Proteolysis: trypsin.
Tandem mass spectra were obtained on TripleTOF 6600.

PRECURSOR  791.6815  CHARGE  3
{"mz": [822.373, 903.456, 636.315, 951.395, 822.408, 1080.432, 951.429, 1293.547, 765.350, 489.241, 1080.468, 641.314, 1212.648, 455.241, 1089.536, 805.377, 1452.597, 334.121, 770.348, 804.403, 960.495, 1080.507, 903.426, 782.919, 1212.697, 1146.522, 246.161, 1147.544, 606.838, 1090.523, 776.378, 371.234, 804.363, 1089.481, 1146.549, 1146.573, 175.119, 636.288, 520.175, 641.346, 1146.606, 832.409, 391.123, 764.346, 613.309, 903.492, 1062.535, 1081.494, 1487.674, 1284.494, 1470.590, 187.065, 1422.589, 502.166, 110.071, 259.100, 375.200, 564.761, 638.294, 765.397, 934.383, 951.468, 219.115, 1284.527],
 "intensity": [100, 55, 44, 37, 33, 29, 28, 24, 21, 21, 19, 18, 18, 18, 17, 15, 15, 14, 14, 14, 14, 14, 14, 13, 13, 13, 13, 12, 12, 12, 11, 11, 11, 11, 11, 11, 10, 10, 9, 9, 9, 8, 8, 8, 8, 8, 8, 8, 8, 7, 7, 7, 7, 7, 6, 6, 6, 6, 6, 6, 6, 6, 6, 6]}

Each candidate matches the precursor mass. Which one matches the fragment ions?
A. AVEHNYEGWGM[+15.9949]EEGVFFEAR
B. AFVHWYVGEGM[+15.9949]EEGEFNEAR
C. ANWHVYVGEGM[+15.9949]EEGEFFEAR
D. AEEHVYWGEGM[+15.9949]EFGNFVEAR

The answer is B. Matches among the b and y ions: 3 for A, 18 for B, 2 for C and 2 for D.

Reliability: near certain
Peak annotations: y7 at 822.373, b7 at 903.456, y5 at 636.315, y16-17^2 at 951.395, y8 at 951.429, b11 at 1293.547, y6 at 765.350, y4 at 489.241, y9 at 1080.468, b5 at 641.314, b4 at 455.241, b9 at 1089.536, y13-18 at 1452.597, p-64^3 at 770.348, b10+i at 1147.544, y7-18 at 804.363, b10 at 1146.549, y1 at 175.119, b13-64 at 1487.674, y13 at 1470.590, b12 at 1422.589, immonium H at 110.071, y3 at 375.200, b10-18^2 at 564.761, b11-18^2 at 638.294, y8-17 at 934.383, b2 at 219.115, y11 at 1284.527